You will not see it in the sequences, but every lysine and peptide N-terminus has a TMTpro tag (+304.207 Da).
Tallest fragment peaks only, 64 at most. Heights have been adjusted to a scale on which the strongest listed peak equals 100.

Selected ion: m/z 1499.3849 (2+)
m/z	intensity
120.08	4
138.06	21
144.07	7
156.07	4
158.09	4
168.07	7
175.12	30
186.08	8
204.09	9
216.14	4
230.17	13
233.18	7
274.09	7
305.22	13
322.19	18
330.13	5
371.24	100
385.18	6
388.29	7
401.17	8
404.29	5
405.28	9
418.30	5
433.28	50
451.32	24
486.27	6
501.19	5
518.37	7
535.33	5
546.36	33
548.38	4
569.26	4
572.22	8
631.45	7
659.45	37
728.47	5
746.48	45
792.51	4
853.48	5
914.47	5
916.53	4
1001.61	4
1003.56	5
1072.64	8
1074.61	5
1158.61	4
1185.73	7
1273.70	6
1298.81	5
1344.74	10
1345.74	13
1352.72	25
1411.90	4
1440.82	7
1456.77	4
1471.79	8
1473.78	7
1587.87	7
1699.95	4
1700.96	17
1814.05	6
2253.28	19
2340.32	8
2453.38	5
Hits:
1. QLLSPGTALILLEAQAASGFLLDPVR	0.99
Elemental formula: C131[13C]7H230N32[15N]2O39
Calculated monoisotopic mass: 2996.7235 Da
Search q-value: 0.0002
From protein: Plectin (Plec, Q9QXS1)
Position in protein: 2863-2888
Annotated peaks: Imm-F (120.08), y1-NH3 (158.09), y1 (175.12), cleaved tag (305.22), y3 (371.24), a1 (405.28), b1 (433.28), y4 (486.27), a2 (518.37), b2 (546.36), a3 (631.45), b3 (659.45), b4-H2O (728.47), b4 (746.48), y8 (916.53), b7 (1001.61), y9 (1003.56), b8 (1072.64), y10 (1074.61), b9 (1185.73), y12 (1273.70), b10 (1298.81), y13 (1344.74), y13 isotope (1345.74), b11 (1411.90), y14 (1473.78), y16 (1699.95)

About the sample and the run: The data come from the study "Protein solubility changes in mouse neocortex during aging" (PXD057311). Taxon: Mus musculus. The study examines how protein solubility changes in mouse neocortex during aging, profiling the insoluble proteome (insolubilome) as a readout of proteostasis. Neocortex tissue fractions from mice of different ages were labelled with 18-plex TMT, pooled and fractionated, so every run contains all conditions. Proteolysis was carried out with trypsin. Acquisition: HCD on Orbitrap Exploris 480.